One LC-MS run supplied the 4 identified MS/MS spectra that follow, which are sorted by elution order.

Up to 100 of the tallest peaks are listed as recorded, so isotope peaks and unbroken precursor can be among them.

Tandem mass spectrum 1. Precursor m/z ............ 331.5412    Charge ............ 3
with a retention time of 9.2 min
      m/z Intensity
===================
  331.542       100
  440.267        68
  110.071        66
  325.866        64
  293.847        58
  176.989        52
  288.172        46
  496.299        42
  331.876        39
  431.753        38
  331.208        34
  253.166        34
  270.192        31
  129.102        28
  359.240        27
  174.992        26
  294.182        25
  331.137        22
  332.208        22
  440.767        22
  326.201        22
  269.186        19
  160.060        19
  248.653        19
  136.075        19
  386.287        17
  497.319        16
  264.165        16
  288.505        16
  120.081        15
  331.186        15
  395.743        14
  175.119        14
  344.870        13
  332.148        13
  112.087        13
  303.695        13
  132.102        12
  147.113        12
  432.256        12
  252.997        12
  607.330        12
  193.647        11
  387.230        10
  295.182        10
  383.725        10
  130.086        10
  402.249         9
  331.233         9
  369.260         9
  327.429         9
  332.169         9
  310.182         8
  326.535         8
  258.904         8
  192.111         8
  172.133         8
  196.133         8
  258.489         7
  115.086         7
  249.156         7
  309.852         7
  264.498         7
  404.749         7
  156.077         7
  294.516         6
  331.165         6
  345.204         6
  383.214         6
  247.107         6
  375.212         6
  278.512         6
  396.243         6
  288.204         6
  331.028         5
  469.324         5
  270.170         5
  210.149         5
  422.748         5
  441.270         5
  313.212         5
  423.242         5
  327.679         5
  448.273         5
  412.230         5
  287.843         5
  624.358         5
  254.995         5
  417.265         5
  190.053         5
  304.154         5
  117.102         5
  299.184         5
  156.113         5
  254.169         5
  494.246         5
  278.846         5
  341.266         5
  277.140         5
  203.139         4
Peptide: LRVQHRAL
Match confidence: secure, 99%
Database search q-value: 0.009; Source protein: Helicase MOV-10 (MOV10, Q9HCE1); Neutral mass: 991.602 Da
Assignments: 331.542 precursor+++ | 440.267 y7++ | 110.071 H immonium | 325.866 precursor-NH3+++ | 293.847 y7+++ | 496.299 y4 | 331.876 precursor+++ isotope | 431.753 y7-NH3++ | 253.166 b2-NH3 | 270.192 b2 | 359.240 y3 | 294.182 y7+++ isotope | 332.208 precursor+++ 2nd isotope | 440.767 y7++ isotope | 326.201 precursor-NH3+++ isotope | 248.653 y4++ | 497.319 b4 | 395.743 b6++ | 112.087 R-NH3 immonium | 132.102 y1 | 432.256 y7-NH3++ isotope | 607.330 y5-NH3 | 387.230 b6-NH3++ | 369.260 b3 | 326.535 precursor-NH3+++ 2nd isotope | 249.156 y4++ isotope | 294.516 y7+++ 2nd isotope | 396.243 b6++ isotope | 469.324 a4 | 422.748 b7-NH3++ | 441.270 y7++ 2nd isotope | 624.358 y5 | 254.169 b2-NH3 isotope | 341.266 a3 | 203.139 y2

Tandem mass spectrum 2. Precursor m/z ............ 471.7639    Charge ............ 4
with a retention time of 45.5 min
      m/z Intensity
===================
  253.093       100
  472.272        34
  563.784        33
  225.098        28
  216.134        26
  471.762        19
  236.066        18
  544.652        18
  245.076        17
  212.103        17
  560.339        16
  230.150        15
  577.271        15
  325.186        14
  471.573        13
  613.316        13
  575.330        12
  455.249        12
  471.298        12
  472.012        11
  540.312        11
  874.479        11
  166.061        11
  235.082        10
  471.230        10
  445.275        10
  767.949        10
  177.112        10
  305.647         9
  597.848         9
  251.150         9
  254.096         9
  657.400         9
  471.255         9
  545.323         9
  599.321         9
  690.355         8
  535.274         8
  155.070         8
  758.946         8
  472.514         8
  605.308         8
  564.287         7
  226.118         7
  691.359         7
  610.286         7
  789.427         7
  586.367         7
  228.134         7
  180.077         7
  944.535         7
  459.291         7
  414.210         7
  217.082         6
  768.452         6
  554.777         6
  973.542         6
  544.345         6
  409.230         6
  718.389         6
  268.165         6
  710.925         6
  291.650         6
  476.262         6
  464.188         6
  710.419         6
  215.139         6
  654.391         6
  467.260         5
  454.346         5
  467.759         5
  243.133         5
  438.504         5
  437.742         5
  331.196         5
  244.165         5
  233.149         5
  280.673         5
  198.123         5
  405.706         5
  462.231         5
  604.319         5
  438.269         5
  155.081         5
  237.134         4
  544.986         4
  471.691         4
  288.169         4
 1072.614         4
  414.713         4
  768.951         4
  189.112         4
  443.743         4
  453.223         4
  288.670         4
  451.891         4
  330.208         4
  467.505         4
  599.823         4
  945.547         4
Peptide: DHPNIIHLEGVVTKSKP
Match confidence: secure, 99%
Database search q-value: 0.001; Source protein: Ephrin type-A receptor 5 (EPHA5, P54756); Neutral mass: 1883.026 Da
Assignments: 253.093 b2 | 563.784 b10++ | 225.098 a2 | 216.134 KS internal | 471.762 precursor++++ | 544.652 y15+++ | 212.103 PN internal | 560.339 y5 | 230.150 y4++ | 577.271 b5 | 325.186 PNI internal | 613.316 b11++ | 575.330 PNIIH internal | 472.012 precursor++++ isotope | 235.082 b2-H2O | 445.275 TKSK internal | 767.949 y14++ | 597.848 y11++ | 251.150 IH internal | 254.096 b2 isotope | 690.355 b6 | 535.274 b9++ | 758.946 y14-H2O++ | 564.287 b10++ isotope | 691.359 b6 isotope | 228.134 NI internal | 944.535 y9 | 459.291 y4 | 414.210 b7++ | 768.452 y14++ isotope | 554.777 b10-H2O++ | 710.925 y13++ | 464.188 b4 | 215.139 LE-CO internal | 654.391 y12++ | 467.260 precursor-H2O++++ | 467.759 precursor-NH3++++ isotope | 243.133 LE internal | 331.196 y3 | 244.165 y2 | 280.673 y5++ | 198.123 KS-H2O internal | 604.319 b11-H2O++ | 438.269 PNII internal | 544.986 y15+++ isotope | 414.713 b7++ isotope | 768.951 y14++ 2nd isotope | 330.208 y6++ | 467.505 precursor-NH3++++

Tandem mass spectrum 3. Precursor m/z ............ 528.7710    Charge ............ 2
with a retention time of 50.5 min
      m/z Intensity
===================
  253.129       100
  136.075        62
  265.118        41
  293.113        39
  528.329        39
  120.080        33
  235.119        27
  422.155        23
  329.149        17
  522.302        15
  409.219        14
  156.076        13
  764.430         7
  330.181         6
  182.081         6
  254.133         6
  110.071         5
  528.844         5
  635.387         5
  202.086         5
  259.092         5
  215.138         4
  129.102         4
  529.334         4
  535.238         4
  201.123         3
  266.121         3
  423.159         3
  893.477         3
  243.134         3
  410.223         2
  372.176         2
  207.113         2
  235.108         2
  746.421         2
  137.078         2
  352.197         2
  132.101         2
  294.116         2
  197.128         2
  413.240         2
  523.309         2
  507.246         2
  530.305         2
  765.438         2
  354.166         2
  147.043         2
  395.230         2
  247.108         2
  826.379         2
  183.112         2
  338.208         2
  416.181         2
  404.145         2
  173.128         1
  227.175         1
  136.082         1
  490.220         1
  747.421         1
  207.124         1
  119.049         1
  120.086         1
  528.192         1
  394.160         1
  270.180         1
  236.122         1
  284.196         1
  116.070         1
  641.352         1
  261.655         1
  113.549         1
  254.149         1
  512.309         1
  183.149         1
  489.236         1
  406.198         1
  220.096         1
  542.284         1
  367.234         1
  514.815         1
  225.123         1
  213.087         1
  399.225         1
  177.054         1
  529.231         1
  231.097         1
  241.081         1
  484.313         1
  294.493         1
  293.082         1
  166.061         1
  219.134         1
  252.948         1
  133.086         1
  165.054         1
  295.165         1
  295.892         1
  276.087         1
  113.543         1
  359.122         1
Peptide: YEEILGVPH
Match confidence: secure, 99%
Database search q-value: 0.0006; Source protein: NBAS subunit of NRZ tethering complex (NBAS, A2RRP1); Neutral mass: 1055.527 Da
Assignments: 253.129 y2 | 136.075 Y immonium | 265.118 a2 | 293.113 b2 | 235.119 y2-H2O | 422.155 b3 | 522.302 y5 | 409.219 y4 | 156.076 y1 | 764.430 y7 | 254.133 y2 isotope | 110.071 H immonium | 635.387 y6 | 259.092 EE internal | 215.138 EI-CO internal | 535.238 b4 | 266.121 a2 isotope | 423.159 b3 isotope | 893.477 y8 | 243.134 EI internal | 410.223 y4 isotope | 372.176 EEI internal | 746.421 y7-H2O | 137.078 Y immonium isotope | 352.197 y3 | 294.116 b2 isotope | 197.128 VP internal | 413.240 EILG internal | 523.309 y5 isotope | 507.246 a4 | 765.438 y7 isotope | 354.166 EEI-H2O internal | 404.145 b3-H2O | 227.175 IL internal | 747.421 y7-H2O isotope | 394.160 a3 | 270.180 LGV internal | 236.122 y2-H2O isotope | 284.196 ILG internal | 261.655 y5++ | 254.149 GVP internal | 367.234 LGVP internal | 225.123 EI-H2O internal | 231.097 EE-CO internal | 241.081 EE-H2O internal

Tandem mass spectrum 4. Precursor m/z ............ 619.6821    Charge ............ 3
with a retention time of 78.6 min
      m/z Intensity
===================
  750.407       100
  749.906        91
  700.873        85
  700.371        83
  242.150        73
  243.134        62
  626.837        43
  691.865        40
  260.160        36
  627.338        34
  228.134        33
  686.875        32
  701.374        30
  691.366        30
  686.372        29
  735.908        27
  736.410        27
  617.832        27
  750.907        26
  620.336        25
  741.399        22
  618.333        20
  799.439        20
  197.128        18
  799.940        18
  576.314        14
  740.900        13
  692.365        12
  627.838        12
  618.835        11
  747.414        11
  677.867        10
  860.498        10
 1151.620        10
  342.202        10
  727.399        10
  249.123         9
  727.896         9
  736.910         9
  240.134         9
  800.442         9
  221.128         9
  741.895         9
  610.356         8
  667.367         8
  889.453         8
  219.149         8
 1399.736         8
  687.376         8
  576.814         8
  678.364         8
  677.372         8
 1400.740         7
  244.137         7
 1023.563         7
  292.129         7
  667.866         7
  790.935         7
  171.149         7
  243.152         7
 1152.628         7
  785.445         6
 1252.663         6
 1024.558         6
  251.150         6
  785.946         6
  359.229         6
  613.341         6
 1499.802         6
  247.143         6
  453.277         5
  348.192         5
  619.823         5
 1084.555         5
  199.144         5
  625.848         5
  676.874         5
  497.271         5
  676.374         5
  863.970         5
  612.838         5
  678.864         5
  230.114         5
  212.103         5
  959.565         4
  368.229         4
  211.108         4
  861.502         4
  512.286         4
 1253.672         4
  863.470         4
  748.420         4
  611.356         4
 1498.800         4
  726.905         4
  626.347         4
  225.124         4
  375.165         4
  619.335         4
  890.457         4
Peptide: [Gln->pyro-Glu]-QKKEIHLYQTFVVQL
Match confidence: secure, 99%
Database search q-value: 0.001; Source protein: Cytokine receptor common subunit gamma (IL2RG, P31785); Neutral mass: 1856.024 Da
Assignments: 750.407 b12++ isotope | 749.906 b12++ | 700.873 b11++ isotope | 700.371 b11++ | 242.150 y2-H2O | 243.134 y2-NH3 | 626.837 b10++ | 691.865 b11-H2O++ isotope | 260.160 y2 | 627.338 b10++ isotope | 228.134 VQ internal | 701.374 b11++ 2nd isotope | 691.366 b11-H2O++ | 617.832 b10-H2O++ | 750.907 b12++ 2nd isotope | 741.399 b12-NH3++ | 618.333 b10-H2O++ isotope | 799.439 b13++ | 799.940 b13++ isotope | 576.314 b9++ | 740.900 b12-H2O++ | 692.365 b11-H2O++ 2nd isotope | 627.838 b10++ 2nd isotope | 618.835 b10-H2O++ 2nd isotope | 747.414 b6 | 860.498 b7 | 1151.620 b9 | 342.202 y3-NH3 | 249.123 TF internal | 240.134 b2 | 800.442 b13++ 2nd isotope | 221.128 TF-CO internal | 741.895 b12-NH3++ isotope | 610.356 b5 | 219.149 FV-CO internal | 1399.736 b11 | 576.814 b9++ isotope | 1400.740 b11 isotope | 244.137 y2-NH3 isotope | 1023.563 b8 | 292.129 YQ internal | 171.149 VV-CO internal | 243.152 y2-H2O isotope | 1152.628 b9 isotope | 1252.663 b10 | 1024.558 b8 isotope | 251.150 IH internal | 359.229 y3 | 1499.802 b12 isotope | 247.143 FV internal | 348.192 TFV internal | 199.144 VV internal | 497.271 b4 | 863.970 b14++ isotope | 230.114 QT internal | 212.103 QT-H2O internal | 368.229 b3 | 861.502 b7 isotope | 512.286 b8++ | 1253.672 b10 isotope | 863.470 b14++ | 748.420 b6 isotope | 611.356 b5 isotope | 1498.800 b12 | 619.335 b10-H2O++ 3rd isotope

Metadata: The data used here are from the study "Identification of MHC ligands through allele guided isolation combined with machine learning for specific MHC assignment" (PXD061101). The specimen is from Homo sapiens. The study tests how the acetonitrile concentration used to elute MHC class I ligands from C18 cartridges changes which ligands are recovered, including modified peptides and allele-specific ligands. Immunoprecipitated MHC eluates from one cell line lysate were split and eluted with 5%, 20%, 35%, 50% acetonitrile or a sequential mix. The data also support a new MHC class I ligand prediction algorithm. W6/32 immunoprecipitation of MHC class I from CHAPS lysates, TFA elution, split onto C18 Sep-Pak with 5/20/35/50% ACN or sequential elution, C18 desalting; nanoLC (EASY-nLC 1200, C18-AQ, 44 min) on Orbitrap Exploris 480 / Q Exactive, DDA. The sample: strain: LP-1; material: cell line MHC class I immunopeptides; extract: sequential acetonitrile elution (mix). Proteolytic digestion was not part of the sample preparation. Fragmentation by HCD.